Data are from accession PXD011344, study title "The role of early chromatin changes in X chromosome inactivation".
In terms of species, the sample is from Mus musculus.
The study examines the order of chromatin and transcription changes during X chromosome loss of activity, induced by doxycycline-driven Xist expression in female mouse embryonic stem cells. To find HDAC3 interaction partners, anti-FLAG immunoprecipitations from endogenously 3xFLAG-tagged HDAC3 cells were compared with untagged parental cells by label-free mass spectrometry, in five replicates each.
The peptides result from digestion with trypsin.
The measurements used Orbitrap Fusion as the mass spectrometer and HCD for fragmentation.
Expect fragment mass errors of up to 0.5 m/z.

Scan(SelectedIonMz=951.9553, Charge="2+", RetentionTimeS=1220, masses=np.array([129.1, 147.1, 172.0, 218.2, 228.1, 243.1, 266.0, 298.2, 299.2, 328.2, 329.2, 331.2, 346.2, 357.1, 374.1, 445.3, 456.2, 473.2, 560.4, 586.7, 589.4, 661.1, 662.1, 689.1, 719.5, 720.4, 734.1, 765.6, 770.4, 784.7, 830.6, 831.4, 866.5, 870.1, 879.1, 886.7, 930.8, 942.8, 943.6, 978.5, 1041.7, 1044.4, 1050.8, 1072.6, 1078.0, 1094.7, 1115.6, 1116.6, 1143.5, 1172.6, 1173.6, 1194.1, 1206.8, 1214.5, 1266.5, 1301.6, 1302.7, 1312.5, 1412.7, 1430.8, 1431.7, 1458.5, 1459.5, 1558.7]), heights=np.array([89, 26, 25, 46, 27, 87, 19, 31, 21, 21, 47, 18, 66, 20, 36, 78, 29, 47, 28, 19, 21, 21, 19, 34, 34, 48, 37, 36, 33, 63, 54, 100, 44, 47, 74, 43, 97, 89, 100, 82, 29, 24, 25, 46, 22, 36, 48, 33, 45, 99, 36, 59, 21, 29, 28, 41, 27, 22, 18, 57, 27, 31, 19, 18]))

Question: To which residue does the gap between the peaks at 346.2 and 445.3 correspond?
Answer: For a gap of 99.1, the match is valine (V), with residue mass 99.1.

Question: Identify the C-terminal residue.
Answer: Lysine [K].

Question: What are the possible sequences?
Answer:
  GNAMVEEGHFAAEDVKAK (confidence 99%)

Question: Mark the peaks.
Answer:
m/z 147.1: y1
m/z 218.2: y2
m/z 346.2: y3
m/z 445.3: y4
m/z 560.4: y5
m/z 831.4: y8
m/z 978.5: y9
m/z 1115.6: y10
m/z 1172.6: y11
m/z 586.7: y11^2+
m/z 1301.6: y12
m/z 1430.8: y13
m/z 765.6: y14^2+
m/z 866.5: y16^2+
m/z 172.0: b2
m/z 243.1: b3
m/z 374.1: b4
m/z 473.2: b5
m/z 1072.6: b10
m/z 1143.5: b11
m/z 1214.5: b12
m/z 1458.5: b14
m/z 879.1: b17^2+
m/z 129.1: y1-H2O
m/z 328.2: y3-H2O
m/z 1412.7: y13-H2O
m/z 357.1: b4-NH3
m/z 456.2: b5-NH3
m/z 1044.4: a10
m/z 942.8: precursor-H2O^2+
m/z 1116.6: y10 isotope
m/z 1173.6: y11 isotope
m/z 1302.7: y12 isotope
m/z 1431.7: y13 isotope
m/z 1459.5: b14 isotope

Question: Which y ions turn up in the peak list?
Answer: y1, y2, y3, y4, y5, y8, y9, y10, y11, y12, y13, y14 and y16.

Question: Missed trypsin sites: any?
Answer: Yes; the enzyme missed 1, after K16.

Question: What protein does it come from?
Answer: Spectrin alpha chain, non-erythrocytic 1 (Sptan1, P16546), residues 847 to 864.